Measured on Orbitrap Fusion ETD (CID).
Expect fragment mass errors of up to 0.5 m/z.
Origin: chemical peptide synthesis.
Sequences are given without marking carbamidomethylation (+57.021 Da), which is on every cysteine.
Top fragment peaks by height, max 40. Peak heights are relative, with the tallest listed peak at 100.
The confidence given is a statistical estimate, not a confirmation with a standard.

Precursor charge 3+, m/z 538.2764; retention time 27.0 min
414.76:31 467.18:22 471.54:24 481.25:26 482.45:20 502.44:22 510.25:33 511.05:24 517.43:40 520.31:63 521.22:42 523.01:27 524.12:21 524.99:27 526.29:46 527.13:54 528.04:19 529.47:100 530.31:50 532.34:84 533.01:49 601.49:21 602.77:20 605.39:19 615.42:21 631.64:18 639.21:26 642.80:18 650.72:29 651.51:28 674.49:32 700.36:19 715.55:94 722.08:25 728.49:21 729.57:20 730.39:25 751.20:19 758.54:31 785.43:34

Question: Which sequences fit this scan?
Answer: PGSSHSFQGPNLVTGK (99%)

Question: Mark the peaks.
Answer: precursor-H2O^3+ (532.34) | y5 (517.43) | y8 (785.43) | y15^2+ (758.54) | b8^2+ (414.76) | y7 (728.49) | b7 (700.36) | b12^2+ (605.39) | y12^2+ (642.80)

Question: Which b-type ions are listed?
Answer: b7, b8 and b12.

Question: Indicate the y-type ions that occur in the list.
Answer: y5, y7, y8, y12 and y15.

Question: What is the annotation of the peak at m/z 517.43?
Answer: m/z 517.43 corresponds to y5, i.e. the last 5 residues (LVTGK), charge 1+.